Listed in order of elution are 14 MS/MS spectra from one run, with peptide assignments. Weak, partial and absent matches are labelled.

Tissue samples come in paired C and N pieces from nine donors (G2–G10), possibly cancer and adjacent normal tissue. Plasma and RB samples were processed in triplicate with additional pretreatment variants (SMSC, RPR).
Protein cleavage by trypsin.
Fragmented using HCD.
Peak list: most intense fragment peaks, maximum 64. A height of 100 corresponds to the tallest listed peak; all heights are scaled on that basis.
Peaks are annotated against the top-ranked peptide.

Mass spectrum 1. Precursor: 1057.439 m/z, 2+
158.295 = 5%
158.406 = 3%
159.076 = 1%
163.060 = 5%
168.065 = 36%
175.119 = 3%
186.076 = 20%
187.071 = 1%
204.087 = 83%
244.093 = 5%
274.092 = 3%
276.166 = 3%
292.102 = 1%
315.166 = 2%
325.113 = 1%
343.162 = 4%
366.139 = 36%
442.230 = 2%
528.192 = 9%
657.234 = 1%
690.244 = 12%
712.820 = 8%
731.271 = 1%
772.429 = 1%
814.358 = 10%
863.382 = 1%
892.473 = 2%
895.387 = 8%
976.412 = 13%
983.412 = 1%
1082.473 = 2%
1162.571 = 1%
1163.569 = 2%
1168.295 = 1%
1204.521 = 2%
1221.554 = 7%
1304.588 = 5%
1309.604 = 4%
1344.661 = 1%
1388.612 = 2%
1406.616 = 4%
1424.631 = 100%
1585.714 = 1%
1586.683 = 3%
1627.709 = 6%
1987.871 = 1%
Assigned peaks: 175.119 [y1] | 276.166 [y2] | 187.071 [b2] | 244.093 [b3] | 343.162 [b4] | 442.230 [b5] | 159.076 [a2] | 315.166 [a4] | 168.065 [HexNAc-2H2O oxonium] | 186.076 [HexNAc-H2O oxonium] | 204.087 [HexNAc oxonium] | 366.139 [HexHexNAc oxonium] | 528.192 [Hex2HexNAc oxonium] | 712.820 [Y1(2+)] | 814.358 [Y2(2+)] | 895.387 [Y3(2+)] | 976.412 [Y4(2+)] | 1221.554 [Y0] | 1424.631 [Y1] | 1627.709 [Y2]
Top hit: DAGVVC[+57.0215]TNETR with an N-glycan of about 892 Da, composition not settled
Posterior probability: 90%

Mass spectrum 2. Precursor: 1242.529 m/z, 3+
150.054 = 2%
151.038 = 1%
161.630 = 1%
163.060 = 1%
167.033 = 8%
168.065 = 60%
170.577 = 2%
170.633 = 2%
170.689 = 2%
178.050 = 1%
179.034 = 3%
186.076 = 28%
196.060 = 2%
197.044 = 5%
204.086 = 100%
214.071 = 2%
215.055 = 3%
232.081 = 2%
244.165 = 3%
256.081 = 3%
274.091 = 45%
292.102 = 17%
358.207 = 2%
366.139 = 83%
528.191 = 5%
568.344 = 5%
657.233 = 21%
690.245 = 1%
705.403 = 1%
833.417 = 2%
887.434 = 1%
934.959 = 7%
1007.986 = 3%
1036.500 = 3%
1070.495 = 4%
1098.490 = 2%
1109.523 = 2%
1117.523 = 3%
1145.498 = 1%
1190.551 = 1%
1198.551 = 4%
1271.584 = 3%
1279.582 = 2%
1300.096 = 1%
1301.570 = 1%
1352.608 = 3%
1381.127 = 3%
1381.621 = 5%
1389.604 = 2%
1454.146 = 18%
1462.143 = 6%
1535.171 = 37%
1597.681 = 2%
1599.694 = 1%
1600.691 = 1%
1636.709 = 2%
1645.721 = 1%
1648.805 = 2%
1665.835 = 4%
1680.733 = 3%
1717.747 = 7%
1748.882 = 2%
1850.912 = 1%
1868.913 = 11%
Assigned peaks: 244.165 [y2] | 358.207 [y3] | 568.344 [y5] | 705.403 [y6] | 1098.490 [b10] | 1070.495 [a10] | 168.065 [HexNAc-2H2O oxonium] | 186.076 [HexNAc-H2O oxonium] | 204.086 [HexNAc oxonium] | 274.091 [NeuAc-H2O oxonium] | 292.102 [NeuAc oxonium] | 366.139 [HexHexNAc oxonium] | 528.191 [Hex2HexNAc oxonium] | 657.233 [HexHexNAcNeuAc oxonium] | 833.417 [Y0(2+)] | 934.959 [Y1(2+)] | 1007.986 [Y1+Fuc(2+)] | 1036.500 [Y2(2+)] | 1109.523 [Y2+Fuc(2+)] | 1117.523 [Y3(2+)] | 1198.551 [Y4(2+)] | 1279.582 [Y5(2+)] | 1665.835 [Y0] | 1868.913 [Y1]
Top hit: VTGLN[+2059.7349]C[+57.0215]TTNHPINPK
Posterior probability: 90%

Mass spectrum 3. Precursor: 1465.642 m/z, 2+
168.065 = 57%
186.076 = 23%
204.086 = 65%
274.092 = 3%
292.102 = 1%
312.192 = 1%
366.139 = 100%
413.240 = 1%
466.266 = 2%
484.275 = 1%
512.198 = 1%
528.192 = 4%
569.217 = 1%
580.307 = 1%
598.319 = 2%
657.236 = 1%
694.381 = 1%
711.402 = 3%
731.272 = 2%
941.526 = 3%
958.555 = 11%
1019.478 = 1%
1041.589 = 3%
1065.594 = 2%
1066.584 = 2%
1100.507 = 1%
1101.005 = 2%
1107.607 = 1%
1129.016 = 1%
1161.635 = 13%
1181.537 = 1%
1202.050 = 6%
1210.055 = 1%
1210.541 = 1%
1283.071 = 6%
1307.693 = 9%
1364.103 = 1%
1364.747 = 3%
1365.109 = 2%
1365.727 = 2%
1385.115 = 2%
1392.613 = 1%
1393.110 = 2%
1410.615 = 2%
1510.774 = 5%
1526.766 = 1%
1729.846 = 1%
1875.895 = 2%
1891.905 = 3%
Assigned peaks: 312.192 [b3] | 413.240 [b4] | 484.275 [b5] | 598.319 [b6] | 711.402 [b7] | 466.266 [b5-H2O] | 580.307 [b6-H2O] | 694.381 [b7-NH3] | 168.065 [HexNAc-2H2O oxonium] | 186.076 [HexNAc-H2O oxonium] | 204.086 [HexNAc oxonium] | 366.139 [HexHexNAc oxonium] | 512.198 [HexHexNAcFuc oxonium] | 528.192 [Hex2HexNAc oxonium] | 958.555 [Y0] | 1161.635 [Y1] | 1307.693 [Y1+Fuc] | 1510.774 [Y2+Fuc] | 1526.766 [Y3]
Top hit: TPLTANITK carrying about 1972 Da of N-glycan of unsettled composition
Posterior probability: 90%

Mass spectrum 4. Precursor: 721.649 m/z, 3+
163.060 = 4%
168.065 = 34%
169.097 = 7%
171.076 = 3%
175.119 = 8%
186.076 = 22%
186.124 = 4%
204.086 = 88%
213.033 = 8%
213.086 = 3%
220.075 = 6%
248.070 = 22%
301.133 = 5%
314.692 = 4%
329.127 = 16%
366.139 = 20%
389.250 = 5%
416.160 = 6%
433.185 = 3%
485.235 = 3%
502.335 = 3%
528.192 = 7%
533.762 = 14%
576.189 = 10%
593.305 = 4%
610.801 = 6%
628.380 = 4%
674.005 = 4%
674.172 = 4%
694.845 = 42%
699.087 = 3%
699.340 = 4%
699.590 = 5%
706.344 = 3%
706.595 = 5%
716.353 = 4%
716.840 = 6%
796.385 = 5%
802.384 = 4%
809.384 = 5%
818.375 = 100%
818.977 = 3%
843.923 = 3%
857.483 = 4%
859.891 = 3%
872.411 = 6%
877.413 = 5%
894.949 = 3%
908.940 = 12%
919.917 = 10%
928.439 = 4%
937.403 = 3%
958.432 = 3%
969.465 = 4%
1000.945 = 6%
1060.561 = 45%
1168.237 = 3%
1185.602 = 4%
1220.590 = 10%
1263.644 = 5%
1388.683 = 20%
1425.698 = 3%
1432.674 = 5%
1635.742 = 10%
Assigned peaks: 175.119 [y1] | 389.250 [y3] | 502.335 [y4] | 857.483 [y8] | 1185.602 [y11] | 593.305 [y11(2+)] | 248.070 [b2] | 416.160 [b4] | 576.189 [b5] | 186.124 [y3-H2O(2+)] | 220.075 [a2] | 168.065 [HexNAc-2H2O oxonium] | 186.076 [HexNAc-H2O oxonium] | 204.086 [HexNAc oxonium] | 366.139 [HexHexNAc oxonium] | 528.192 [Hex2HexNAc oxonium] | 716.840 [Y0(2+)] | 818.375 [Y1(2+)] | 919.917 [Y2(2+)] | 1000.945 [Y3(2+)] | 1432.674 [Y0] | 1635.742 [Y1] | 169.097 [int. PA] | 329.127 [int. C[+57.0215]PA]
Top hit: SC[+57.0215]PAC[+57.0215]PGSN[+730.2644]ITIR
Posterior probability: 90%

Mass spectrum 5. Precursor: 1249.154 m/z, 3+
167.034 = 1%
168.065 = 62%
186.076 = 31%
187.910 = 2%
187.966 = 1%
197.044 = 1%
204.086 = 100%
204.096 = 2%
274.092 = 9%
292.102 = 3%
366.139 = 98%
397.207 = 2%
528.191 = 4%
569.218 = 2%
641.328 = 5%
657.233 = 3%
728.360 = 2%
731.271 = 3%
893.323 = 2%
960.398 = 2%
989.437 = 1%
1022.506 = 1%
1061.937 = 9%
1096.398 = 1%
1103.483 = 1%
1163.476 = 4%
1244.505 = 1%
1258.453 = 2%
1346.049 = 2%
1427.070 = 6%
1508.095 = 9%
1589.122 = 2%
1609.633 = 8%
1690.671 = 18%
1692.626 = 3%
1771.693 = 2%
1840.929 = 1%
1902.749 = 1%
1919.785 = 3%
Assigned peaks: 397.207 [y3] | 641.328 [y5] | 728.360 [y6] | 989.437 [y8] | 1103.483 [y9] | 1690.671 [y14-H2O] | 168.065 [HexNAc-2H2O oxonium] | 186.076 [HexNAc-H2O oxonium] | 204.086 [HexNAc oxonium] | 366.139 [HexHexNAc oxonium] | 528.191 [Hex2HexNAc oxonium] | 960.398 [Y0(2+)] | 1061.937 [Y1(2+)] | 1163.476 [Y2(2+)] | 1244.505 [Y3(2+)] | 1919.785 [Y0]
Top hit: NPC[+57.0215]TSEQNC[+57.0215]TSPFSYK carrying about 1826 Da of N-glycan of unsettled composition
Posterior probability: 90%

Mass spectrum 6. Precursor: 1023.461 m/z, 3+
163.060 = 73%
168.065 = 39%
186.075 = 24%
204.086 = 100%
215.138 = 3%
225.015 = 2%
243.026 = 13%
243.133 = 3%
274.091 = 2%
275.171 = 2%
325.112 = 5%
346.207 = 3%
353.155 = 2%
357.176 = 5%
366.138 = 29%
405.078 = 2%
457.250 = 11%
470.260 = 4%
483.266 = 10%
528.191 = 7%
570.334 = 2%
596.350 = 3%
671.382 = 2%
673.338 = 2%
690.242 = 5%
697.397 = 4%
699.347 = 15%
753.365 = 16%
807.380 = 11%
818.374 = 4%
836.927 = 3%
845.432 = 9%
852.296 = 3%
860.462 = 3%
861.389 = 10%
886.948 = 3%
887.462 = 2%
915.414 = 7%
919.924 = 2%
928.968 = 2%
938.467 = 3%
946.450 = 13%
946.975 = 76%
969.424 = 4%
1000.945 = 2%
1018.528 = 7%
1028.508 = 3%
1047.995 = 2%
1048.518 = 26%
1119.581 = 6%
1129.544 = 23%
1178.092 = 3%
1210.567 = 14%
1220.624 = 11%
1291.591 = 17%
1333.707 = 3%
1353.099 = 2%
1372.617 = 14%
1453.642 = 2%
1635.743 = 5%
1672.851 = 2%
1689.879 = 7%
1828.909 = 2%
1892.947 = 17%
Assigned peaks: 275.171 [y2] | 346.207 [y3] | 483.266 [y4] | 596.350 [y5] | 697.397 [y6] | 860.462 [y7] | 1018.528 [y9] | 1119.581 [y10] | 1220.624 [y11] | 1333.707 [y12] | 243.133 [b2] | 357.176 [b3] | 470.260 [b4] | 215.138 [a2] | 168.065 [HexNAc-2H2O oxonium] | 186.075 [HexNAc-H2O oxonium] | 204.086 [HexNAc oxonium] | 366.138 [HexHexNAc oxonium] | 528.191 [Hex2HexNAc oxonium] | 753.365 [Y3(3+)] | 807.380 [Y4(3+)] | 946.975 [Y1(2+)] | 1048.518 [Y2(2+)] | 1129.544 [Y3(2+)] | 1210.567 [Y4(2+)] | 1291.591 [Y5(2+)] | 1689.879 [Y0] | 1892.947 [Y1]
Top hit: LEN[+1378.4757]ITTGTYTIHAQK
Posterior probability: 90%

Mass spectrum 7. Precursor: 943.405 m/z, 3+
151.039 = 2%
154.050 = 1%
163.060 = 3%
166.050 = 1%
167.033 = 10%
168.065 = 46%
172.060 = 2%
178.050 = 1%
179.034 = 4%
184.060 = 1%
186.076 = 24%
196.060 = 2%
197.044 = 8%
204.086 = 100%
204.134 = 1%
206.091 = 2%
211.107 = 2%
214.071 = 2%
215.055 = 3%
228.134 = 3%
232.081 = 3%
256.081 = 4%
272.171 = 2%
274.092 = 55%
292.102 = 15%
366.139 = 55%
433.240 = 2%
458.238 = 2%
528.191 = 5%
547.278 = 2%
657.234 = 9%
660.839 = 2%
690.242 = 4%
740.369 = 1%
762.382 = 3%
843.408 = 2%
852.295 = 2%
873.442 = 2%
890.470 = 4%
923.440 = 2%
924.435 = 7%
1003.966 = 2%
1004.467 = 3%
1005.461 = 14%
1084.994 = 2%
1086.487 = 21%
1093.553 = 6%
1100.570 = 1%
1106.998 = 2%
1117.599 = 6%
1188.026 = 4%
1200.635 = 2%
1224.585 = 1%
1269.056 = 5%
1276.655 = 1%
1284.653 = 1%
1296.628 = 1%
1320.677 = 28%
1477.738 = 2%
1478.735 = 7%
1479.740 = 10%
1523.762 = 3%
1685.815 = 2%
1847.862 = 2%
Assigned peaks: 204.134 [y2] | 433.240 [y4] | 890.470 [y8] | 228.134 [b2] | 873.442 [y8-NH3] | 211.107 [b2-NH3] | 168.065 [HexNAc-2H2O oxonium] | 186.076 [HexNAc-H2O oxonium] | 204.086 [HexNAc oxonium] | 274.092 [NeuAc-H2O oxonium] | 292.102 [NeuAc oxonium] | 366.139 [HexHexNAc oxonium] | 528.191 [Hex2HexNAc oxonium] | 657.234 [HexHexNAcNeuAc oxonium] | 660.839 [Y1(2+)] | 762.382 [Y2(2+)] | 843.408 [Y3(2+)] | 924.435 [Y4(2+)] | 1005.461 [Y5(2+)] | 1117.599 [Y0] | 1320.677 [Y1] | 1523.762 [Y2] | 1685.815 [Y3] | 1847.862 [Y4] | 458.238 [int. PFNV]
Top hit: VQPFN[+1710.5977]VTQGK
Posterior probability: 90%

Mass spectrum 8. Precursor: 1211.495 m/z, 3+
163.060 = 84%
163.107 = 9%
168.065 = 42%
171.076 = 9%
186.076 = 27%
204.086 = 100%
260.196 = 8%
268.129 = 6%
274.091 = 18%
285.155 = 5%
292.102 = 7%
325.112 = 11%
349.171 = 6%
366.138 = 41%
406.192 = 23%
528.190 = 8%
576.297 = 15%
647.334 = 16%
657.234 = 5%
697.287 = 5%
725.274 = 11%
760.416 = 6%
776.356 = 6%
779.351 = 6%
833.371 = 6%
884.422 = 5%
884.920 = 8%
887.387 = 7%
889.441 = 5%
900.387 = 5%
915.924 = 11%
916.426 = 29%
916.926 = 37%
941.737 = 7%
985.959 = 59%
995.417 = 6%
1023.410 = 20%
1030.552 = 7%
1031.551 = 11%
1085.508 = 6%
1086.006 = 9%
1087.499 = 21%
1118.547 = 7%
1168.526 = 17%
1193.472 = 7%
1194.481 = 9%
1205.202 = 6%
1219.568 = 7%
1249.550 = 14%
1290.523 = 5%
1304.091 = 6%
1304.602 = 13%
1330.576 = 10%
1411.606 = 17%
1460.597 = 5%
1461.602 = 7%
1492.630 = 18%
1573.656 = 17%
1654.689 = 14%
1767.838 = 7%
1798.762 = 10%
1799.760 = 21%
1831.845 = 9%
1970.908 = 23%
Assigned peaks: 260.196 [y2] | 889.441 [y7] | 1118.547 [y10] | 168.065 [HexNAc-2H2O oxonium] | 186.076 [HexNAc-H2O oxonium] | 204.086 [HexNAc oxonium] | 366.138 [HexHexNAc oxonium] | 528.190 [Hex2HexNAc oxonium] | 779.351 [Y3(3+)] | 833.371 [Y4(3+)] | 884.422 [Y0(2+)] | 887.387 [Y5(3+)] | 985.959 [Y1(2+)] | 1087.499 [Y2(2+)] | 1168.526 [Y3(2+)] | 1249.550 [Y4(2+)] | 1330.576 [Y5(2+)] | 1767.838 [Y0] | 1970.908 [Y1] | 884.920 [Y0(2+) iso1]
Top hit: VYC[+57.0215]NLSAAHTFEDLK plus an N-glycan near 1865 Da; its composition is open
Posterior probability: 90%

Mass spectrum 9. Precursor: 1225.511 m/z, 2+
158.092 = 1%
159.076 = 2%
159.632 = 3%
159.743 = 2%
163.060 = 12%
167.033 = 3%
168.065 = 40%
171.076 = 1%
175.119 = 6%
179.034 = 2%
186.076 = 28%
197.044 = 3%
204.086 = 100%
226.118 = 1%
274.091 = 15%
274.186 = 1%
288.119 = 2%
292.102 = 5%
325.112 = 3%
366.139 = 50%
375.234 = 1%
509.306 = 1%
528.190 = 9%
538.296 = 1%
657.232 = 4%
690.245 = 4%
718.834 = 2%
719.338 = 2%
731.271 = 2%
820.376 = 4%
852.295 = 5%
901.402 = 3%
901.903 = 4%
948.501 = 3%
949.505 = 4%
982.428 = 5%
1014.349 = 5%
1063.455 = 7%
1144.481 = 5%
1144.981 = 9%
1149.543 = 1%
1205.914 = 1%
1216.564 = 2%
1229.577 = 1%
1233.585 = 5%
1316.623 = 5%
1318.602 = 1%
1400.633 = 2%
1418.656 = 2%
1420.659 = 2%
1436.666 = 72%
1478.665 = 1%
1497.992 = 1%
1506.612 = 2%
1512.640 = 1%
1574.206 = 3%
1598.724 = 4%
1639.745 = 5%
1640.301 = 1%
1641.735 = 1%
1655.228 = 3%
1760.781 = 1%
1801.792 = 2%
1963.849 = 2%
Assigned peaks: 175.119 [y1] | 274.186 [y2] | 375.234 [y3] | 538.296 [y4] | 159.076 [b2] | 288.119 [b3] | 158.092 [y1-NH3] | 168.065 [HexNAc-2H2O oxonium] | 186.076 [HexNAc-H2O oxonium] | 204.086 [HexNAc oxonium] | 366.139 [HexHexNAc oxonium] | 528.190 [Hex2HexNAc oxonium] | 718.834 [Y1(2+)] | 820.376 [Y2(2+)] | 901.402 [Y3(2+)] | 982.428 [Y4(2+)] | 1063.455 [Y5(2+)] | 1233.585 [Y0] | 1436.666 [Y1] | 1639.745 [Y2] | 1801.792 [Y3] | 1963.849 [Y4] | 719.338 [Y1(2+) iso1] | 901.903 [Y3(2+) iso1]
Top hit: SAEFFNYTVR plus an N-glycan near 1216 Da; its composition is open
Posterior probability: 90%

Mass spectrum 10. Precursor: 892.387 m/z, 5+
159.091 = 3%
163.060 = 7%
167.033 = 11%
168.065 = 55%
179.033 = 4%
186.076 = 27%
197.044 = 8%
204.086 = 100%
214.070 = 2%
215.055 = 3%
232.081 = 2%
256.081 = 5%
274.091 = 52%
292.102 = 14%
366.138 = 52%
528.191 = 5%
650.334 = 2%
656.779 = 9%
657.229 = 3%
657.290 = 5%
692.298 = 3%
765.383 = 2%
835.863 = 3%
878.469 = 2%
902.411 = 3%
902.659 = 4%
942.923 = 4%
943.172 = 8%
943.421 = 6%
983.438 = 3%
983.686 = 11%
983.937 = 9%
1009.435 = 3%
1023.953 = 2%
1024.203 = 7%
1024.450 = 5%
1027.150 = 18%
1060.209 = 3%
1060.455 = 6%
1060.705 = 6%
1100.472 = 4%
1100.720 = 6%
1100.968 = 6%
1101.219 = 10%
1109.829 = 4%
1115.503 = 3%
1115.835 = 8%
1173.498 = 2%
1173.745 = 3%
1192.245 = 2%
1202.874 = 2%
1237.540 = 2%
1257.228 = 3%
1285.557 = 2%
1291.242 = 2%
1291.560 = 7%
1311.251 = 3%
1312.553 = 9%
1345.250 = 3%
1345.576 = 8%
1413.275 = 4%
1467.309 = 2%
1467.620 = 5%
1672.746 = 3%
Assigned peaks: 650.334 [y6] | 1312.553 [y12] | 656.779 [y12(2+)] | 692.298 [y13(2+)] | 835.863 [y15(2+)] | 942.923 [y17(2+)] | 765.383 [b8] | 878.469 [b9] | 1467.620 [y14-NH3] | 168.065 [HexNAc-2H2O oxonium] | 186.076 [HexNAc-H2O oxonium] | 204.086 [HexNAc oxonium] | 366.138 [HexHexNAc oxonium] | 528.191 [Hex2HexNAc oxonium] | 902.411 [Y4(4+)] | 1027.150 [Y1(3+)] | 1202.874 [Y4(3+)] | 159.091 [W immonium] | 902.659 [Y4(4+) iso1] | 943.421 [y17(2+) iso1]
Top hit: AEIHGGSLINLTWTAPGDDYDHGTAHK carrying about 1582 Da of N-glycan of unsettled composition
Posterior probability: 90%

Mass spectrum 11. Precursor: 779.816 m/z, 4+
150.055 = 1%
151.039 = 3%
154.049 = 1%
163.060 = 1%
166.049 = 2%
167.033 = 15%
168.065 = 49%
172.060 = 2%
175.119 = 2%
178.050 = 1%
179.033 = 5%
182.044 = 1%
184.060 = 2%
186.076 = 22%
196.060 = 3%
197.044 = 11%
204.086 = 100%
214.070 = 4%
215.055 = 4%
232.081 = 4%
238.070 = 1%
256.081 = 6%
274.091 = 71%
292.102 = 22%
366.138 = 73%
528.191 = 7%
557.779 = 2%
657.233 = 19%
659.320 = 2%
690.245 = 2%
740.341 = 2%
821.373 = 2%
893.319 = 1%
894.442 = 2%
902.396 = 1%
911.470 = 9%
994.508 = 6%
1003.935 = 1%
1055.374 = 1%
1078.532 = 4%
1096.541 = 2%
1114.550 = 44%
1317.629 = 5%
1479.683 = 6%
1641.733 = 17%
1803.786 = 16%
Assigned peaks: none
Top hit: no confident match

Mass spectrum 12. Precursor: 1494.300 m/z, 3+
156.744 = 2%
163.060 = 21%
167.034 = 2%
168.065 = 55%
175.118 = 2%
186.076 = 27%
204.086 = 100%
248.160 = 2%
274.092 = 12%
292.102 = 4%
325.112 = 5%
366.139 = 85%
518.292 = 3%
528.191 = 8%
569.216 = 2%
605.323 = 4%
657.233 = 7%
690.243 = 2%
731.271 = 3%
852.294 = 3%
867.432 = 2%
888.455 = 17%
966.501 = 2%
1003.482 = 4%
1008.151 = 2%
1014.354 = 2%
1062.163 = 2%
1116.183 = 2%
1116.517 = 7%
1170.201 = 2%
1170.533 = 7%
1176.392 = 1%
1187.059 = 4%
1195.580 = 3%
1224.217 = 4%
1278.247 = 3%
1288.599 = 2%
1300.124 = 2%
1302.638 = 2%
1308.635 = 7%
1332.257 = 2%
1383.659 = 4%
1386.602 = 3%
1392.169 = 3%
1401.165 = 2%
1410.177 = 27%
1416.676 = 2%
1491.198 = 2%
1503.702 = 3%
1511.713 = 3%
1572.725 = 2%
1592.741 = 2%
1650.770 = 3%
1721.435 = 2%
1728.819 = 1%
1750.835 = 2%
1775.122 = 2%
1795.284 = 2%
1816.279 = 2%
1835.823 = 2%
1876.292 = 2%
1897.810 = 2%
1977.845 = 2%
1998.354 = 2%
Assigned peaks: 248.160 [y2] | 518.292 [y6] | 605.323 [y7] | 888.455 [y9] | 1003.482 [y10] | 1302.638 [y13] | 1416.676 [y14] | 1503.702 [y15] | 1650.770 [y16] | 867.432 [b8] | 966.501 [b9] | 1728.819 [b16] | 168.065 [HexNAc-2H2O oxonium] | 186.076 [HexNAc-H2O oxonium] | 204.086 [HexNAc oxonium] | 366.139 [HexHexNAc oxonium] | 528.191 [Hex2HexNAc oxonium] | 1008.151 [Y2(3+)] | 1062.163 [Y3(3+)] | 1116.183 [Y4(3+)] | 1170.201 [Y5(3+)] | 1308.635 [Y0(2+)] | 1410.177 [Y1(2+)] | 1511.713 [Y2(2+)] | 1592.741 [Y3(2+)] | 1116.517 [Y4(3+) iso1] | 1170.533 [Y5(3+) iso1]
Top hit: NISSHTNIVFSNGELDPWSGGGVTK carrying about 1865 Da of N-glycan of unsettled composition
Posterior probability: 90%

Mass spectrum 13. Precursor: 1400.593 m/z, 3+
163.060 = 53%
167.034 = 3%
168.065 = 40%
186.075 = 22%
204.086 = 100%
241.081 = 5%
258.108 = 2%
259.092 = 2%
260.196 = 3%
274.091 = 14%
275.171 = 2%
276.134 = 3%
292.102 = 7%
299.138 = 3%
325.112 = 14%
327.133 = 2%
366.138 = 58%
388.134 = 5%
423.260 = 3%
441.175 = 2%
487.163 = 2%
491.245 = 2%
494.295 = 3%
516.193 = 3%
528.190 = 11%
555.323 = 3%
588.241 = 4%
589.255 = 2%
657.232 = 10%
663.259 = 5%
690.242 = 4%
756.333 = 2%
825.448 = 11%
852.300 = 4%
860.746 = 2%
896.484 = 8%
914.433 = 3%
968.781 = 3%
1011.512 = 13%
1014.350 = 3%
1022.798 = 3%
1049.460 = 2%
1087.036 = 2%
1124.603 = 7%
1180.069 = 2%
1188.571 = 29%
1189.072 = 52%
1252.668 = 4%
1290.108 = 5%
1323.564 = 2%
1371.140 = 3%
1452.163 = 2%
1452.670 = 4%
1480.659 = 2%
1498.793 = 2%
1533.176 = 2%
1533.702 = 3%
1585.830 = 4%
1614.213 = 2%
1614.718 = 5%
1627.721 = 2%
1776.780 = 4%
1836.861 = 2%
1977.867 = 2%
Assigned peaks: 260.196 [y2] | 423.260 [y3] | 494.295 [y4] | 825.448 [y7] | 896.484 [y8] | 1011.512 [y9] | 1124.603 [y10] | 1252.668 [y11] | 1498.793 [y13] | 1585.830 [y14] | 327.133 [b2] | 441.175 [b3] | 588.241 [b4] | 1049.460 [b8] | 756.333 [b6-H2O] | 299.138 [a2] | 168.065 [HexNAc-2H2O oxonium] | 186.075 [HexNAc-H2O oxonium] | 204.086 [HexNAc oxonium] | 366.138 [HexHexNAc oxonium] | 528.190 [Hex2HexNAc oxonium] | 914.433 [Y3(3+)] | 1087.036 [Y0(2+)] | 1188.571 [Y1(2+)] | 1290.108 [Y2(2+)] | 1371.140 [Y3(2+)] | 1452.163 [Y4(2+)] | 1533.176 [Y5(2+)] | 276.134 [int. FQ] | 1189.072 [Y1(2+) iso1] | 1452.670 [Y4(2+) iso1]
Top hit: YYNFSVFQIDAPSFAYLK with an N-glycan of about 2027 Da, composition not settled
Posterior probability: 90%

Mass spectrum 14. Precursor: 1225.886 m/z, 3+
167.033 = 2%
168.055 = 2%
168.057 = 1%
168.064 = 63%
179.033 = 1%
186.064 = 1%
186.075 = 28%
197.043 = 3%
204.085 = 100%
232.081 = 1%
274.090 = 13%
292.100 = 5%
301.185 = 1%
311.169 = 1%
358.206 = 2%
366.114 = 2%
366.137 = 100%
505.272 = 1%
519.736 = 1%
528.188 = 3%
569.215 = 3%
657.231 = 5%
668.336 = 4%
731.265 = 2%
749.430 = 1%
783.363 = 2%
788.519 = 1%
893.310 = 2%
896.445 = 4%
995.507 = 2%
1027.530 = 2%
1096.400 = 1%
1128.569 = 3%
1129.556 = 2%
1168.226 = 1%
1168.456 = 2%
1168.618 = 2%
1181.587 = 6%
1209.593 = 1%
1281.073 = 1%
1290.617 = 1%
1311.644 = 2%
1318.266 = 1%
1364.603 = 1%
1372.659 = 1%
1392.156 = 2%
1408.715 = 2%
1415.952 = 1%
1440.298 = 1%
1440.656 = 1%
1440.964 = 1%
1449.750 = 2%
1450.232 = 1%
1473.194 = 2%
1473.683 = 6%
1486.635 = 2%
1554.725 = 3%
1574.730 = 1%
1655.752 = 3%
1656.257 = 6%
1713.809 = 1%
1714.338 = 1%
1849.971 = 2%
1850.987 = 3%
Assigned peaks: 301.185 [y3] | 358.206 [y4] | 505.272 [y5] | 668.336 [y6] | 783.363 [y7] | 896.445 [y8] | 995.507 [y9] | 1181.587 [y10] | 1408.715 [y12] | 168.064 [HexNAc-2H2O oxonium] | 186.075 [HexNAc-H2O oxonium] | 204.085 [HexNAc oxonium] | 366.137 [HexHexNAc oxonium] | 528.188 [Hex2HexNAc oxonium] | 1128.569 [Y2(2+)] | 1209.593 [Y3(2+)] | 1290.617 [Y4(2+)] | 1849.971 [Y0] | 1850.987 [Y0 iso1]
Top hit: LNITNIWVLDYFGGPK carrying about 1826 Da of N-glycan of unsettled composition
Posterior probability: 90%